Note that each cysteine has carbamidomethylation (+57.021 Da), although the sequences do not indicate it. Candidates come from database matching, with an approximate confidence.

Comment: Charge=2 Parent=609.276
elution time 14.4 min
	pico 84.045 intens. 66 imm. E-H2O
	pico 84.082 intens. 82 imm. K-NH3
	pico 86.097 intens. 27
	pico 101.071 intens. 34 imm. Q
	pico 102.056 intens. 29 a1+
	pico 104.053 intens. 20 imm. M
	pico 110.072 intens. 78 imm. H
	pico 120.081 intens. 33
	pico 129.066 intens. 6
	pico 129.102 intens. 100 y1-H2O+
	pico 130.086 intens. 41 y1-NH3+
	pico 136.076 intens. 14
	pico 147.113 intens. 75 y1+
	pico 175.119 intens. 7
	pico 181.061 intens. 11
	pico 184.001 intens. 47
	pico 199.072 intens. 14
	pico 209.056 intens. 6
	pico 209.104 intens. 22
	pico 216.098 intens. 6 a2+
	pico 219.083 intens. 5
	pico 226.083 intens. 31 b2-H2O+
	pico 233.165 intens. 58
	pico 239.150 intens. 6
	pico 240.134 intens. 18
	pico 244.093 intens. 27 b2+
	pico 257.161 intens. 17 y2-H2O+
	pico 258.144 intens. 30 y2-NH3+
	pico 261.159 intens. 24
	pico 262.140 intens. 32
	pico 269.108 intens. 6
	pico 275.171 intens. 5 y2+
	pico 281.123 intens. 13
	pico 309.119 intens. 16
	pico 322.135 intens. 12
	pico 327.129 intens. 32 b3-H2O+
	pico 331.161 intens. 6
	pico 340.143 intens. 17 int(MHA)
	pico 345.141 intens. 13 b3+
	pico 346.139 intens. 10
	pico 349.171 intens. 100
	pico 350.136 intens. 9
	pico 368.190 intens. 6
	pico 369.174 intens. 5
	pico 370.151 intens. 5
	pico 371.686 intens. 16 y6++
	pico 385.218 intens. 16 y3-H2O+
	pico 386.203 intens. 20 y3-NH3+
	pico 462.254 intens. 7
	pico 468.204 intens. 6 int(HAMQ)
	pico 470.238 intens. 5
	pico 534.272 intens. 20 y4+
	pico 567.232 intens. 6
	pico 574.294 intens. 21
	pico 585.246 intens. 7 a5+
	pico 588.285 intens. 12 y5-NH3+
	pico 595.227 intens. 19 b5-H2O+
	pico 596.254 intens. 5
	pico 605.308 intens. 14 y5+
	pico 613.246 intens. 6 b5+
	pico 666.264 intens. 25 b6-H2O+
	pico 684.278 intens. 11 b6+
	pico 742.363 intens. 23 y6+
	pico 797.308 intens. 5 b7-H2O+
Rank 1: ENTMHAMQQK
Est. probability: 0.99
Calculated mass: 1216.5329 Da; Matched intensity: 62%; Backbone bonds with an ion: 7 of 9; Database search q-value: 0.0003; From protein: Alpha-actinin-1 (ACTN1, P12814); Species: Homo sapiens; Observed mass: 1216.537 Da; Stretches of unproven order: E1-N2, M7-Q8

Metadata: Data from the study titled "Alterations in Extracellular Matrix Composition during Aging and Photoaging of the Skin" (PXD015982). The sample derives from Homo sapiens. Cryo-milled skin was extracted step-wise into a cellular fraction (NaCl/CHAPS), a soluble ECM fraction (chaotrope) and an insoluble ECM fraction (CNBr digest). Each fraction was digested by FASP with trypsin and analysed by nanoLC C18 120-min gradient on an LTQ Orbitrap Velos with top-20 CID. Sample details: material: skin, forearm (sun-exposed); extract: cellular fraction (NaCl/CHAPS). Peptides were generated by digestion with trypsin. The instrument used was LTQ Orbitrap Velos.